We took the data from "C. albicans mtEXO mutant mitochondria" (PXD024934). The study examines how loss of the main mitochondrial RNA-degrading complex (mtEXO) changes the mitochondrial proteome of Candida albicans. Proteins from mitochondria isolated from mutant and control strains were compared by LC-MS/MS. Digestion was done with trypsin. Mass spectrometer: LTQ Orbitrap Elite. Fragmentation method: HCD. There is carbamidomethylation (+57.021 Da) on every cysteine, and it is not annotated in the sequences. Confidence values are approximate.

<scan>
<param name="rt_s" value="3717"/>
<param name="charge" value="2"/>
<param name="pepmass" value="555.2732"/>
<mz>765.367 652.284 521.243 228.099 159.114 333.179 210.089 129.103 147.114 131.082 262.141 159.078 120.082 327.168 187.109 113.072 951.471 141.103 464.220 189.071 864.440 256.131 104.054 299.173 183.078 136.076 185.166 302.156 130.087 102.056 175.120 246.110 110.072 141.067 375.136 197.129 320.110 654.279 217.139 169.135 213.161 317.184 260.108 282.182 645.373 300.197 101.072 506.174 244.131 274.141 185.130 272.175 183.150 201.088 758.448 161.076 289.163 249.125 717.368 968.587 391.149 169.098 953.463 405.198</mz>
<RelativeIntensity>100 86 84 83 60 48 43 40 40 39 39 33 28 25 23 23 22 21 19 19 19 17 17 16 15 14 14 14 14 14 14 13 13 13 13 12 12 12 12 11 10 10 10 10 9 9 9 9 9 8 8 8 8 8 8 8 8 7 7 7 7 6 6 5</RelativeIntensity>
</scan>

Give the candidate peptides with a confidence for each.
ASSVLMGMADK (confidence 99%)

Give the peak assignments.
ion	m/z
imm. M	104.054
y1-H2O	129.103
y1-NH3	130.087
a2	131.082
b2-H2O	141.067
y1	147.114
b2	159.078
int(SV-CO)	159.114
int(MG-CO)	161.076
int(SV-H2O)	169.098
int(VL-CO)	185.166
int(SV)	187.109
int(MG)	189.071
int(VL)	213.161
b3-H2O	228.099
y2-H2O	244.131
b3	246.110
int(SSV-H2O)	256.131
int(GMA)	260.108
y2	262.141
int(SSV)	274.141
int(LMG)	302.156
int(MGM)	320.110
b4-H2O	327.168
y3	333.179
int(GMAD)	375.136
int(MGMA)	391.149
y4	464.220
y5	521.243
y6	652.284
y7	765.367
y8	864.440
y9	951.471